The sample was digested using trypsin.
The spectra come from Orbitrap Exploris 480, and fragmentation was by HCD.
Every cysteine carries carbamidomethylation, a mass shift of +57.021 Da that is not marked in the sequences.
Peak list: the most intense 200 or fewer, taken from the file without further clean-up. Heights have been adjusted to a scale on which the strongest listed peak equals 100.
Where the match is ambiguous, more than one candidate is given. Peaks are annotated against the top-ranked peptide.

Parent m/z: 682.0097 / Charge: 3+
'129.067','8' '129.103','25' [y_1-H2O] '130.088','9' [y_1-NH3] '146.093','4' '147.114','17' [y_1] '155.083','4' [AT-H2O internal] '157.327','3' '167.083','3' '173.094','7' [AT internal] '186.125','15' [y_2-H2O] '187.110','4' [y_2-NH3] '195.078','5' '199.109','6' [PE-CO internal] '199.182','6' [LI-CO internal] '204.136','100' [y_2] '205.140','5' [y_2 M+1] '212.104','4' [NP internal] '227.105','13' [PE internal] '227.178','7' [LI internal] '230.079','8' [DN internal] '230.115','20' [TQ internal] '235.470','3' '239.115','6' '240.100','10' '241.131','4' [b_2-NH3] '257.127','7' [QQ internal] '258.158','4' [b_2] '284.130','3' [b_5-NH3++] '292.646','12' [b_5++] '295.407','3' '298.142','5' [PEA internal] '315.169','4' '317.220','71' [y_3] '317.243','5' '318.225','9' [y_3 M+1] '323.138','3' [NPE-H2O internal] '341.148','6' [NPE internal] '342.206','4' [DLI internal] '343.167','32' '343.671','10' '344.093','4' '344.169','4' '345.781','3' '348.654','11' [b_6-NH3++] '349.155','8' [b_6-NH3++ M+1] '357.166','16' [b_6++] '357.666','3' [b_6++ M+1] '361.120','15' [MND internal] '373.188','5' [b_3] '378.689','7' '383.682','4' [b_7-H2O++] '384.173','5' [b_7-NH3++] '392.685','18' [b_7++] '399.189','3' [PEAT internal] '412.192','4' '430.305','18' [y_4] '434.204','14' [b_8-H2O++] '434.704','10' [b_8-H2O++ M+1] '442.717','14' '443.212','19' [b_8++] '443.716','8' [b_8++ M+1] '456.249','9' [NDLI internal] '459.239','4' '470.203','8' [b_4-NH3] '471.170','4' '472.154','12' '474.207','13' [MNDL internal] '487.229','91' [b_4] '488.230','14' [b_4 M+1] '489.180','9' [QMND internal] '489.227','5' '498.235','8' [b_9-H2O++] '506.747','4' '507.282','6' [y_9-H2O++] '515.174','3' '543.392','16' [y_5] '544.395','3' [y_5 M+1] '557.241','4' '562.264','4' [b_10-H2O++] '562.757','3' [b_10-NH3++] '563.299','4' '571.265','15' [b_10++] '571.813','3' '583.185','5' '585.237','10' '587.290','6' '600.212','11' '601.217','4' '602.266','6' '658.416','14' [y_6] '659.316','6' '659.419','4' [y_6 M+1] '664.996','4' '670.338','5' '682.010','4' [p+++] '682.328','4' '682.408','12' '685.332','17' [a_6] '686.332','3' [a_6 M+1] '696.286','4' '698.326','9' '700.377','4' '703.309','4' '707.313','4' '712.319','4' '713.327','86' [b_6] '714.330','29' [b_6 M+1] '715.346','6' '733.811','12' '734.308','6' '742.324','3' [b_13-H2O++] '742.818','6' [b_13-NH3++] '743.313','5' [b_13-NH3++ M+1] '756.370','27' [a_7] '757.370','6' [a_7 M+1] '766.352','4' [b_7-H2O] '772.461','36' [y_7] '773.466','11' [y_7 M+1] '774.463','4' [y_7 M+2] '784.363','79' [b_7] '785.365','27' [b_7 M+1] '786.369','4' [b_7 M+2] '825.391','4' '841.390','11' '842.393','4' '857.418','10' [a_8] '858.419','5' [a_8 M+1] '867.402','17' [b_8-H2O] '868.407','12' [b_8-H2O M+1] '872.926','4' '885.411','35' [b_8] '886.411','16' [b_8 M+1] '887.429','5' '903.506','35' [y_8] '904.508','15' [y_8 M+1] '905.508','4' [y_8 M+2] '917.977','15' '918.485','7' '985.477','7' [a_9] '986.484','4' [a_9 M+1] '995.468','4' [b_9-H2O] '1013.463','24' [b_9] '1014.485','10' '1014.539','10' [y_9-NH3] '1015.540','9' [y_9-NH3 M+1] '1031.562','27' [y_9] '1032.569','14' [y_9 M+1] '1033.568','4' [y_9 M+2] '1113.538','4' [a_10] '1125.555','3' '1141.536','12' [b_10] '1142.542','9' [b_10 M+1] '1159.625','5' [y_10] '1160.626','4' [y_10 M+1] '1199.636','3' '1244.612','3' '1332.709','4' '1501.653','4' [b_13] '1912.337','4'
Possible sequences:
1. TRDNPEATQQMNDLIIGK: 99%
Mass error: +0.9 ppm
Matched intensity: 79%
Backbone bonds with an ion: 16 of 17
Neutral mass: 2043.007 Da